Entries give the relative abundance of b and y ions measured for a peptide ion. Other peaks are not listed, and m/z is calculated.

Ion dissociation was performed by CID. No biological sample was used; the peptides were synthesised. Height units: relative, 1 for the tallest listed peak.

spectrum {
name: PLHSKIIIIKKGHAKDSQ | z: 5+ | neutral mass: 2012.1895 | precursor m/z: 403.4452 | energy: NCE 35
m/z;интенсивность;отнесение
147.076;0.010;y1+
282.169;0.030;b5++
338.711;0.020;b6++
348.203;0.020;b3+
371.212;0.050;y10+++
371.678;0.020;y7++
381.925;0.030;b10+++
395.253;0.260;b7++
408.907;0.020;y11+++
435.235;0.020;b4+
435.725;0.020;y8++
451.795;0.090;b8++
477.230;0.030;y4+
484.296;1.000;y13+++
489.317;0.030;b13+++
499.773;0.070;y9++
512.996;0.010;b14+++
526.995;0.010;y14+++
548.267;0.040;y5+
556.315;0.050;y10++
563.330;0.010;b5+
612.857;0.020;y11++
725.941;0.020;y13++
}

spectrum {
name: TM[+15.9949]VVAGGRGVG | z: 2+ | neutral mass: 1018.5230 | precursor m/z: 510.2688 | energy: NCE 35
m/z;интенсивность;отнесение
232.129;0.010;y3+
249.090;0.430;b2+
348.159;0.480;b3+
386.227;0.010;y9++
388.230;0.030;y4+
394.708;0.050;b8++
423.219;0.210;b9++
445.252;0.120;y5+
447.227;0.410;b4+
472.753;0.820;b10++
502.273;0.400;y6+
518.264;0.090;b5+
573.310;1.000;y7+
575.286;0.050;b6+
672.379;0.700;y8+
771.447;0.790;y9+
788.408;0.040;b8+
845.430;0.040;b9+
}

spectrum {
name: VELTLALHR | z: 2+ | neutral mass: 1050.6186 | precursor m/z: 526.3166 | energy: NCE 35
m/z;интенсивность;отнесение
175.119;0.240;y1+
229.118;0.580;b2+
305.195;0.080;y5++
312.178;0.310;y2+
342.202;0.150;b3+
355.719;0.090;y6++
412.261;0.940;y7++
425.262;0.640;y3+
439.261;0.090;b8++
443.250;0.160;b4+
476.782;0.280;y8++
496.299;0.950;y4+
556.334;0.120;b5+
609.383;0.920;y5+
627.371;0.090;b6+
710.431;1.000;y6+
740.455;0.070;b7+
823.515;0.880;y7+
877.514;0.180;b8+
952.557;0.060;y8+
}

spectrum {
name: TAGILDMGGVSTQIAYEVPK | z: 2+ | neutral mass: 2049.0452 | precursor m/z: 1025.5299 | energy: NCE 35
m/z;интенсивность;отнесение
343.234;0.090;y3+
456.282;0.020;b5+
472.277;0.070;y4+
571.309;0.050;b6+
617.838;0.010;y11++
635.340;0.180;y5+
674.859;0.020;y13++
702.349;0.060;b7+
706.377;0.230;y6+
740.379;0.010;y14++
759.371;0.060;b8+
797.893;0.010;y15++
816.392;0.040;b9+
819.461;0.090;y7+
910.977;0.110;y17++
915.460;0.420;b10+
939.487;0.150;y18++
975.006;0.050;y19++
1002.492;0.160;b11+
1048.567;0.230;y9+
1103.540;0.030;b12+
1135.599;1.000;y10+
1231.599;0.040;b13+
1234.668;0.170;y11+
1291.689;0.260;y12+
1344.683;0.170;b14+
1348.711;0.560;y13+
1415.720;0.150;b15+
1479.751;0.150;y14+
1578.783;0.110;b16+
1594.778;0.180;y15+
1707.826;0.270;b17+
1806.894;0.330;b18+
}

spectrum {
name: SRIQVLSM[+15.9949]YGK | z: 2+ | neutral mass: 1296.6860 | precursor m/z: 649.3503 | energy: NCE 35
m/z;интенсивность;отнесение
204.134;0.136;y2+
244.140;0.114;b2+
349.221;0.045;b6++
357.224;0.068;b3+
367.198;0.386;y3+
392.737;0.068;b7++
407.212;0.023;y7++
466.255;0.205;b8++
471.242;0.045;y8++
485.283;0.273;b4+
514.233;0.159;y4+
527.784;0.045;y9++
547.787;0.045;b9++
576.298;0.091;b10++
584.352;0.455;b5+
601.265;0.659;y5+
605.834;0.159;y10++
697.436;1.000;b6+
714.349;0.409;y6+
784.468;0.364;b7+
813.417;0.182;y7+
931.503;0.500;b8+
941.476;0.068;y8+
1054.560;0.159;y9+
1094.566;0.432;b9+
1151.588;0.432;b10+
}

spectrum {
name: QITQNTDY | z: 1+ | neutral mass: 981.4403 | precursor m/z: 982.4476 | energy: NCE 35
m/z;интенсивность;отнесение
343.198;0.039;b3+
398.156;0.013;y3+
471.256;0.145;b4+
512.199;0.197;y4+
585.299;0.197;b5+
640.257;0.316;y5+
686.347;0.224;b6+
741.305;1.000;y6+
801.374;0.790;b7+
854.389;0.026;y7+
}

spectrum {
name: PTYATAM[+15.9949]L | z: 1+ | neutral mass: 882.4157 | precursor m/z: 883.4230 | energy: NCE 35
m/z;интенсивность;отнесение
279.137;0.122;y2+
350.174;0.068;y3+
362.171;0.122;b3+
433.208;0.365;b4+
451.222;0.284;y4+
522.259;0.216;y5+
534.256;0.365;b5+
605.293;1.000;b6+
685.323;0.459;y6+
752.328;0.838;b7+
786.370;0.041;y7+
}

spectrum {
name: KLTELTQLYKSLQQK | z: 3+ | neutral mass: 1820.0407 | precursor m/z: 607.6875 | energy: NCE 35
m/z;интенсивность;отнесение
242.186;0.030;b2+
275.171;0.020;y2+
343.234;0.010;b3+
366.224;0.030;y6++
403.230;0.020;y3+
447.756;0.020;y7++
464.279;0.010;b8++
472.277;0.010;b4+
504.298;0.020;y8++
516.314;0.030;y4+
568.327;0.040;y9++
585.361;0.060;b5+
603.346;0.040;y5+
618.851;0.050;y10++
653.374;0.020;b11++
675.393;0.120;y11++
686.408;0.030;b6+
709.916;0.030;b12++
731.441;0.100;y6+
739.914;0.110;y12++
773.946;0.050;b13++
790.438;0.910;y13++
814.467;0.050;b7+
837.975;0.140;b14++
846.980;1.000;y14++
894.504;0.080;y7+
927.551;0.060;b8+
1007.588;0.030;y8+
1090.614;0.050;b9+
1135.647;0.010;y9+
}

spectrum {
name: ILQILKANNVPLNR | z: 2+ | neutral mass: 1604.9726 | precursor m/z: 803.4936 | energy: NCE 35
m/z;интенсивность;отнесение
227.175;0.010;b2+
289.162;0.010;y2+
355.234;0.260;b3+
402.246;0.020;y3+
468.318;0.180;b4+
499.299;1.000;y4+
513.296;0.050;y9++
554.348;0.020;b10++
569.838;0.050;y10++
581.402;0.150;b5+
598.367;0.130;y5+
626.380;0.080;y11++
690.410;0.110;y12++
709.497;0.030;b6+
712.410;0.110;y6+
746.952;0.100;y13++
780.534;0.160;b7+
826.453;0.380;y7+
894.577;0.050;b8+
897.490;1.000;y8+
1008.620;0.140;b9+
1025.585;0.690;y9+
1107.688;0.400;b10+
1138.669;0.380;y10+
1251.753;0.130;y11+
1317.825;0.020;b12+
1379.812;0.030;y12+
1431.868;0.030;b13+
}

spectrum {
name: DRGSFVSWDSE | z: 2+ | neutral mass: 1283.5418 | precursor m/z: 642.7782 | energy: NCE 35
m/z;интенсивность;отнесение
235.092;0.110;y2+
272.135;0.030;b2+
329.157;0.020;b3+
331.666;0.100;b6++
350.119;0.120;y3+
416.189;0.080;b4+
468.222;0.090;b8++
525.736;0.400;b9++
536.199;0.170;y4+
563.257;0.150;b5+
569.252;0.560;b10++
623.231;0.720;y5+
662.326;1.000;b6+
722.299;0.100;y6+
749.358;0.260;b7+
869.368;0.050;y7+
935.437;0.450;b8+
956.400;0.010;y8+
1013.421;0.040;y9+
1050.464;0.380;b9+
1137.496;0.130;b10+
}

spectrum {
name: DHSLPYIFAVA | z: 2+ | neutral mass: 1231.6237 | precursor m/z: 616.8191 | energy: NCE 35
m/z;интенсивность;отнесение
407.229;0.010;y4+
487.243;0.020;b8++
522.761;0.290;b9++
572.295;1.000;b10++
826.409;0.030;b7+
973.478;0.020;b8+
1044.515;0.080;b9+
}